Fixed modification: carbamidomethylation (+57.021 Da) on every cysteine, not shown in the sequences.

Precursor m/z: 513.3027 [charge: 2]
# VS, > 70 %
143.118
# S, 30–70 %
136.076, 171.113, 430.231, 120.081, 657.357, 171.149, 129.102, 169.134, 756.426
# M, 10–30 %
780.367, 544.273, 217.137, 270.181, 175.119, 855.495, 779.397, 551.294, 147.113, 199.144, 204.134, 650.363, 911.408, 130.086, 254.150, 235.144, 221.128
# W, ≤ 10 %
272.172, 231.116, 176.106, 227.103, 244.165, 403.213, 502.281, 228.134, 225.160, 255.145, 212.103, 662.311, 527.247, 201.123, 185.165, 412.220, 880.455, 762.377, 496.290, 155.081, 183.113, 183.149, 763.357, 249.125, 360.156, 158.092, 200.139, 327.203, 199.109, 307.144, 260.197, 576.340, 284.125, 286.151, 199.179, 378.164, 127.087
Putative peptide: AVVVINPEGK
How sure: 0.99
Modified residues: none | Elemental formula: C46H80N12O14 | Monoisotopic mass: 1024.5917 Da | Cleavages seen: 7 of 9 | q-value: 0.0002 | Residues whose order the peaks leave open: A1-V2, P7-E8
Ions assigned: 129.102 y1-H2O; 130.086 y1-NH3; 143.118 a2; 147.113 y1; 171.113 b2; 171.149 int(VV-CO); 199.109 int(PE-CO); 199.144 int(VV); 200.139 int(IN-CO); 204.134 y2; 212.103 int(NP); 227.103 int(PE); 228.134 int(IN); 270.181 b3; 284.125 int(PEG); 327.203 int(VIN); 412.220 y4-H2O; 430.231 y4; 527.247 y5-NH3; 544.273 y5; 657.357 y6; 756.426 y7; 855.495 y8
Likely co-fragmented peptide: FTEVGYVGR (2+), giving 175.119 y1; 249.125 b2; 378.164 b3; 551.294 y5; 650.363 y6; 880.455 y8

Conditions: Peptides were produced with trypsin as the protease. Mass spectrometer: Q Exactive HF. Fragmentation method: HCD.